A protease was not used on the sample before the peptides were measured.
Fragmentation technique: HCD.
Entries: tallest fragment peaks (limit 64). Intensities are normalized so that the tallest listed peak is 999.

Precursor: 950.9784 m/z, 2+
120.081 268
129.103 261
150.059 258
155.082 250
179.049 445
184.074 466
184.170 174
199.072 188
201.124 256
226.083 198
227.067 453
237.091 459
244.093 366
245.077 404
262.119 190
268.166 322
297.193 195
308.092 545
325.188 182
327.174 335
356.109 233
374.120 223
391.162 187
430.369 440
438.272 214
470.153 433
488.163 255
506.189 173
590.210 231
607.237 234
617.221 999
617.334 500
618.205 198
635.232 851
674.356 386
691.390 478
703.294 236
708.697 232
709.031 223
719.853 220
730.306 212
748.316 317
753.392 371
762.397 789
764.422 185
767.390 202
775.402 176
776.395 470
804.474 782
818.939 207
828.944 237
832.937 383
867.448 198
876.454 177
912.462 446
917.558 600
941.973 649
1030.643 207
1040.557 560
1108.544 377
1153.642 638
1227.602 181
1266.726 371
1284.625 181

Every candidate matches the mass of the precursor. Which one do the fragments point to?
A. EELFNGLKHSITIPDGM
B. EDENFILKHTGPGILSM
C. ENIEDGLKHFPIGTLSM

EDENFILKHTGPGILSM, candidate B.

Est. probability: 0.99
Ion assignments: F immonium (120.081), y1 (150.059), internal GP (155.082), internal LS (201.124), internal EN-H2O (226.083), b2-H2O (227.067), y2 (237.091), internal EN (244.093), b2 (245.077), internal NF (262.119), internal PGI (268.166), internal GPGI (325.188), b3-H2O (356.109), b3 (374.120), internal ENF (391.162), b4-H2O (470.153), b4 (488.163), internal DENF (506.189), a5 (607.237), b5-H2O (617.221), y6 (617.334), b5-NH3 (618.205), b5 (635.232), y7 (674.356), b13(2+) (719.853), b6-H2O (730.306), b6 (748.316), y14(2+) (764.422), b14-H2O(2+) (767.390), y8 (775.402), b14(2+) (776.395), y15(2+) (828.944), b15(2+) (832.937), b16-H2O(2+) (867.448), b16(2+) (876.454), y9 (912.462), precursor-H2O(2+) (941.973), y10 (1040.557), b9-H2O (1108.544), y11 (1153.642), b10 (1227.602), y12 (1266.726), b11 (1284.625)